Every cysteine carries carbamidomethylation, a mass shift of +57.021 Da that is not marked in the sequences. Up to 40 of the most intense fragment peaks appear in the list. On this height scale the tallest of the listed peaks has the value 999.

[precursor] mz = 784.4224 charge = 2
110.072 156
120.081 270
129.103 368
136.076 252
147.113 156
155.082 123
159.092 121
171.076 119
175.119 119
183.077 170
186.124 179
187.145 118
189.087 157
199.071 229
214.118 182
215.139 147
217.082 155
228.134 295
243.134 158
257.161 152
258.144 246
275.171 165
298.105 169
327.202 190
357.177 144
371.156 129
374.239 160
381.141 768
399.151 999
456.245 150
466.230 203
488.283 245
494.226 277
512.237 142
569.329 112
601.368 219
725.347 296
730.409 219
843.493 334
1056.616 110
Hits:
- [Gln->pyro-Glu]-QADTLNVIELNVQK 0.99
PTMs: cyclisation to pyroglutamate on the N-terminus; Molecular formula: C68H114N18O24; Calculated mass: 1566.8253 Da; Error: +3.1 ppm; Matched intensity: 84%; Protein match: Syntaxin-11 (STX11, O75558); Location: 238-251; Precursor neutral mass: 1566.830 Da; Order not shown by the fragments: Q1-A2, N6-V7
Fragment ions: y1 (147.113); y2 (275.171); y3 (374.239); y4 (488.283); y5 (601.368); y6 (730.409); y7 (843.493); b2 (183.077); b3 (298.105); b4 (399.151); b5 (512.237); b7 (725.347); y1-H2O (129.103); y2-H2O (257.161); y2-NH3 (258.144); b4-H2O (381.141); b5-H2O (494.226); a2 (155.082); a4 (371.156); int. NV-CO (186.124); int. TL-CO (187.145); int. DT-CO (189.087); int. DT-H2O (199.071); int. NV (214.118); int. TL (215.139); int. DT (217.082); int. LN (228.134); int. IE (243.134); int. LNV (327.202); int. ELN (357.177); int. NVIE (456.245)

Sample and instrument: The sample was sourced from Homo sapiens. Proteins were cut into peptides with trypsin. Fragmentation: HCD.